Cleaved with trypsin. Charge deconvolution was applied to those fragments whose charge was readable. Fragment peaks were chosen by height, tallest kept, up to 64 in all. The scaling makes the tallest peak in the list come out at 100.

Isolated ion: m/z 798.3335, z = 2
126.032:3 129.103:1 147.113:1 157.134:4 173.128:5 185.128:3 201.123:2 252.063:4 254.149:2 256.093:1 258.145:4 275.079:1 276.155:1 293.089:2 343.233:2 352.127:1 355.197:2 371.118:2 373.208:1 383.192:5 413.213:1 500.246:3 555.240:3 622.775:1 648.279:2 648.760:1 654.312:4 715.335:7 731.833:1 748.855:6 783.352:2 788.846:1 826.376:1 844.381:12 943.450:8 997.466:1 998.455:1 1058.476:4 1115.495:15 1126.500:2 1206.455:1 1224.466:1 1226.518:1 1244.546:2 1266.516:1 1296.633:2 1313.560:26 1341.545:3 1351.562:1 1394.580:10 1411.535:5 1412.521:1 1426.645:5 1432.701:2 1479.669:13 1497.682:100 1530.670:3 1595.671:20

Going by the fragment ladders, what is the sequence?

Charge 2+ and m/z 798.3335 put the neutral mass of the precursor at 1594.652 Da.

y ladder, read from the C-terminal end, beginning with water plus a proton (19.018):
y1 147.113: +128.095 = K
y2 276.155: +129.042 = E
y3 413.213: +137.058 = H
y4 500.246: +87.033 = S
y6 715.335: +215.089 = perhaps N + T, or Q + S (order unknown)
y7 844.381: +129.046 = E
y8 943.450: +99.069 = V
y9 1058.476: +115.026 = D
y10 1115.495: +57.019 = G
y11 1244.546: +129.051 = E
y12 1411.535: +166.989 = S(+79.97)
What is left from the last y ion to MH+: 184.12 = perhaps A + L/I (order unknown)

b-ion ladder, read starting at the N-terminus, from a single proton (1.007):
b2 185.128: +184.121 = perhaps A + L/I (order unknown)
b3 352.127: +166.999 = S(+79.97)

Result: <184.121>S[Phospho]EGDVE<215.089>SHEK, incomplete where a mass is shown.

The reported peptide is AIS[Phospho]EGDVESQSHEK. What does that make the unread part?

184.121 Da is AI, whose residues add up to 184.121.
215.089 Da is SQ, whose residues add up to 215.091.
Its calculated mass is 1594.651 Da, and the precursor gives 1594.652.

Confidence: very strong
Peak assignments:
y1-18 129.10
y1 147.11
a2 157.13
b2 185.13
b3-98 254.15
y2-18 258.15
y2 276.16
b3 352.13
b4-98 383.19
y3 413.21
y4 500.25
b6-98 555.24
y11^2+ 622.78
b7-98 654.31
y6 715.34
b8-98 783.35
y7-18 826.38
y7 844.38
y8 943.45
y9 1058.48
y10 1115.50
y11-18 1226.52
y11 1244.55
y12-98 1313.56
y12 1411.54
y13-98 1426.65